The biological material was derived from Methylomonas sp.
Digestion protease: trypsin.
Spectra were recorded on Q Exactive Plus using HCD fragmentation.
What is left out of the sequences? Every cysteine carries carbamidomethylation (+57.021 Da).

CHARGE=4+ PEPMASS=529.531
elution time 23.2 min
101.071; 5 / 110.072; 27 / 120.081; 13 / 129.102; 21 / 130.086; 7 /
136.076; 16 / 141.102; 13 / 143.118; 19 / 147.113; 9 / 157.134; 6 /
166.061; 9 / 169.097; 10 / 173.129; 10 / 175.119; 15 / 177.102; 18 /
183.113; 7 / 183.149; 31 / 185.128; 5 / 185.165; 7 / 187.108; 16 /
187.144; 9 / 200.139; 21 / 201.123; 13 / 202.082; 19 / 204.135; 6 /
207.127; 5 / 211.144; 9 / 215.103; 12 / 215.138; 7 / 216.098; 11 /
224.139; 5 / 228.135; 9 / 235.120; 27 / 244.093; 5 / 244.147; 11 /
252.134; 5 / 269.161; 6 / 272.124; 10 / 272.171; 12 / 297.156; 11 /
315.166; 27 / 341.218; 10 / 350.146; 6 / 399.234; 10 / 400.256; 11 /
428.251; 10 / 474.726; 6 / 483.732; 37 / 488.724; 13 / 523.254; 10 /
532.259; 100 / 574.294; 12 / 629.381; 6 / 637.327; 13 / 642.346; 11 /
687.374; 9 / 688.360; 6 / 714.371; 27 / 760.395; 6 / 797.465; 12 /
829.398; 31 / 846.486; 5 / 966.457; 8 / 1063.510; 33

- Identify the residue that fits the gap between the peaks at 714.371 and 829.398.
  Spacing 115.027 -> asparagine (N) with deamidation, residue mass 115.027.

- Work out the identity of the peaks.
  147.113 y1 +K
341.218 y3 +PP
714.371 y6 +GCR
829.398 y7 +N(+0.98)
966.457 y8 +H
483.732 y8^2+
1063.510 y9 +P
532.259 y9^2+
637.327 y11^2+ +PI
201.123 b2 +IS
315.166 b3 +N
428.251 b4 +I
642.346 b6 +VD
129.102 y1-H2O
130.086 y1-NH3
183.113 b2-H2O
297.156 b3-H2O
173.129 a2
400.256 a4
183.149 internal PI-CO
187.108 internal VD-CO
200.139 internal NI-CO
202.082 internal SN
211.144 internal PI
215.103 internal VD
228.135 internal NI
235.120 internal PH
350.146 internal PHN(+0.98)
110.072 H immonium

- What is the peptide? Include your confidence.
  ISNIVDVTPIPHN(+0.98)GCRPPK (0.99)